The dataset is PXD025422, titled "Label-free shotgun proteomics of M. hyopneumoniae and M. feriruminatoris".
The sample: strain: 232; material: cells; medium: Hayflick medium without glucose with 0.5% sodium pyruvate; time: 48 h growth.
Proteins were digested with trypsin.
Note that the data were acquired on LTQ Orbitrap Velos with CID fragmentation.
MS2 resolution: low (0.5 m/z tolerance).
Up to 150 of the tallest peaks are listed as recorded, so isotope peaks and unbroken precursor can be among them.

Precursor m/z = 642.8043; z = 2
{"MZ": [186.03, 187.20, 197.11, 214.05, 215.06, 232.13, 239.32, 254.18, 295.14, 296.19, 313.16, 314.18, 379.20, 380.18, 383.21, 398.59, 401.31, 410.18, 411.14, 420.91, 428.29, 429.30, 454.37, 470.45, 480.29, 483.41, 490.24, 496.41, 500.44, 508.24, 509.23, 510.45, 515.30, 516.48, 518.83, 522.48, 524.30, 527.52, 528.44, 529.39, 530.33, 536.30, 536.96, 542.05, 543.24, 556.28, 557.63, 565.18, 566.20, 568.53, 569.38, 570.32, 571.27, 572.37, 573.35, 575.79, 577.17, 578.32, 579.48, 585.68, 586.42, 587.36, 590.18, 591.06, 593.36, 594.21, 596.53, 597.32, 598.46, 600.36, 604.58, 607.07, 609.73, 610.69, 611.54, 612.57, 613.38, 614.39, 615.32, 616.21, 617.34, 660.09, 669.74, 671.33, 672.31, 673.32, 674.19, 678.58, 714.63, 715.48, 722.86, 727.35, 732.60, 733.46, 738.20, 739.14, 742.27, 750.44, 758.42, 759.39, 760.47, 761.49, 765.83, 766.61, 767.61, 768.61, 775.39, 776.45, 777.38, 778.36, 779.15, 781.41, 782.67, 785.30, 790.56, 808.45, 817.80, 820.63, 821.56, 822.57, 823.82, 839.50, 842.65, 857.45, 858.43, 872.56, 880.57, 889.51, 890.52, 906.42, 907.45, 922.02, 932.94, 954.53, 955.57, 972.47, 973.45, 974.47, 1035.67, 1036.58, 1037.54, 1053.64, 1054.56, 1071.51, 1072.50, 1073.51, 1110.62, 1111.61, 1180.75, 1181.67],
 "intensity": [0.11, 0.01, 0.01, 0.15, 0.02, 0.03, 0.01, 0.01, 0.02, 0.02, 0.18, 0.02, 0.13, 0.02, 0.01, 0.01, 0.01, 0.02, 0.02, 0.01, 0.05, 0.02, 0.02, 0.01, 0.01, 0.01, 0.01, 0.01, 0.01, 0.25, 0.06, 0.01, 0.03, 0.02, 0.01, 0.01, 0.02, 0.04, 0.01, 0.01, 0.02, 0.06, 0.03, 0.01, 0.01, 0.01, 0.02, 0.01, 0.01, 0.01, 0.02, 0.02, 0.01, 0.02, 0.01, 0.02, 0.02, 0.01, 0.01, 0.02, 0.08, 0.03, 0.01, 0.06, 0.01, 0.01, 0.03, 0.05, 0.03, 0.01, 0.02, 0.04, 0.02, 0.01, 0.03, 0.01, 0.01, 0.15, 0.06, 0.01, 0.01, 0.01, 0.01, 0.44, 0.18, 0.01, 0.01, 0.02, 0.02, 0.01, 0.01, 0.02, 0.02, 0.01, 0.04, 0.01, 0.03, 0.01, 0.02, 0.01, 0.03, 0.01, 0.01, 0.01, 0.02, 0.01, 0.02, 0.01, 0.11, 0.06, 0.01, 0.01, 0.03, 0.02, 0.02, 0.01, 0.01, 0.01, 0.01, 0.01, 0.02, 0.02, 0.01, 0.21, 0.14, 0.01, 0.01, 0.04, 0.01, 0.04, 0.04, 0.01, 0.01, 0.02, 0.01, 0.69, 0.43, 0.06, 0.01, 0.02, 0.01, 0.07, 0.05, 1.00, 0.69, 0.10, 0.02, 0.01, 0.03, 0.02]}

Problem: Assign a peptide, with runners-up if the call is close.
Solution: {"NVVDWYEFGR": "99%"}

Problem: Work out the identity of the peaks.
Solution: 186.03 a2; 214.05 b2; 232.13 y2; 295.14 b3-H2O; 313.16 b3; 379.20 y3; 380.18 y3 13C; 411.14 b4-NH3; 428.29 b4; 508.24 y4; 509.23 y4 13C; 536.30 y8++; 597.32 b5-NH3; 614.39 b5; 615.32 b5 13C; 671.33 y5; 672.31 y5 13C; 777.38 b6; 778.36 b6 13C; 857.45 y6; 858.43 y6 13C; 906.42 b7; 972.47 y7; 973.45 y7 13C; 1071.51 y8; 1072.50 y8 13C

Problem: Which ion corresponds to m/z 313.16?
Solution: You are looking at b3 at m/z 313.16, which corresponds to the first 3 residues (NVV), charge 1+.